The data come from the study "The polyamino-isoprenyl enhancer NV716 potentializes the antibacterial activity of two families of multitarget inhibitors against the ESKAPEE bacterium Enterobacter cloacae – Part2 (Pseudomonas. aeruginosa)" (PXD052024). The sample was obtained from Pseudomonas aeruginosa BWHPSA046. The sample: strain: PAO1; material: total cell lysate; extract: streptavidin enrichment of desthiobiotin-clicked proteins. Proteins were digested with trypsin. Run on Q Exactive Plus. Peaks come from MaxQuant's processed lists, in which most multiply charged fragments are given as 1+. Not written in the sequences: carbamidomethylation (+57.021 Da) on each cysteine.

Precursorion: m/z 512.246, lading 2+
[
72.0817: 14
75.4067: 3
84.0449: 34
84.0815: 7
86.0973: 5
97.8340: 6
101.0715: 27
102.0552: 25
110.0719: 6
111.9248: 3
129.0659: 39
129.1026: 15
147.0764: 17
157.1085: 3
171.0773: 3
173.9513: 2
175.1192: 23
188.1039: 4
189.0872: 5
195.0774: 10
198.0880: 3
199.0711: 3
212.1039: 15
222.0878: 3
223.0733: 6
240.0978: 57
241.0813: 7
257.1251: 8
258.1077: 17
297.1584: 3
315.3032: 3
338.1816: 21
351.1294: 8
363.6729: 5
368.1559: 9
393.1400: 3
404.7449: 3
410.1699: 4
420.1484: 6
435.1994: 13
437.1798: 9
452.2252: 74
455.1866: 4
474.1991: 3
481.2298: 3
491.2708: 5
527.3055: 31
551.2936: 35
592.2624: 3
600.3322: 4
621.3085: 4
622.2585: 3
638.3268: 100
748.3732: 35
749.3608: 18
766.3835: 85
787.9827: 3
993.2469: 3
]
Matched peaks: {"175.12": "y1", "338.18": "y2", "452.23": "y3", "551.29": "y4", "638.33": "y5", "766.38": "y6", "258.11": "b2", "157.11": "y1-H2O", "435.20": "y3-NH3", "748.37": "y6-H2O", "749.36": "y6-NH3", "240.10": "b2-H2O", "241.08": "b2-NH3", "368.16": "b3-H2O", "455.19": "b4-H2O", "102.06": "a1", "257.13": "int(QQ)", "72.08": "Imm-V", "84.04": "Imm-E-H2O", "101.07": "Imm-Q"}
Call: EQQSVNYR
Match probability: 99%
Not ruled out: none found
Elemental formula: C42H66N14O16 | Intensity explained: 70% | Cleavages seen: 6 of 7 | Source protein: Cell division protein FtsZ (ftsZ, P47204)